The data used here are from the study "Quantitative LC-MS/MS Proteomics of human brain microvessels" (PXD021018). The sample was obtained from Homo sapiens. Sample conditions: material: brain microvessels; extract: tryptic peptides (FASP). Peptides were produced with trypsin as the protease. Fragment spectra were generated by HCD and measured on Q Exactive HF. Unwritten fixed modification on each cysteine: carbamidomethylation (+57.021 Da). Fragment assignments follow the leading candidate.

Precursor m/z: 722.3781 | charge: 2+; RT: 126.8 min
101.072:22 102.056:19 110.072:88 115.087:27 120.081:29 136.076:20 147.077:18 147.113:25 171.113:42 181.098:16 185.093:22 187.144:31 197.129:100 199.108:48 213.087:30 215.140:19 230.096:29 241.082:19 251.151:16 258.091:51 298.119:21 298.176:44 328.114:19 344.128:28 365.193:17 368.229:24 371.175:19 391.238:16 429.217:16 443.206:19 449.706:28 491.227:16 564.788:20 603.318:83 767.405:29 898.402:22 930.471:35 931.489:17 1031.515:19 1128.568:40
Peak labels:
368.229	y3
767.405	y7
930.471	y8
1031.515	y9
1128.568	y10
564.788	y10++
215.140	b2
197.129	b2-H2O
298.176	b3-H2O
187.144	a2
365.193	int LNH
110.072	Imm-H
136.076	Imm-Y
Best hit: LTTPTYGDLNHLV [confident]
Calculated mass: 1442.7405 Da | Intensity explained: 40% | Bonds covered: 6 of 12 | Precursor neutral mass: 1442.742 Da | Specificity: one end was not made by the enzyme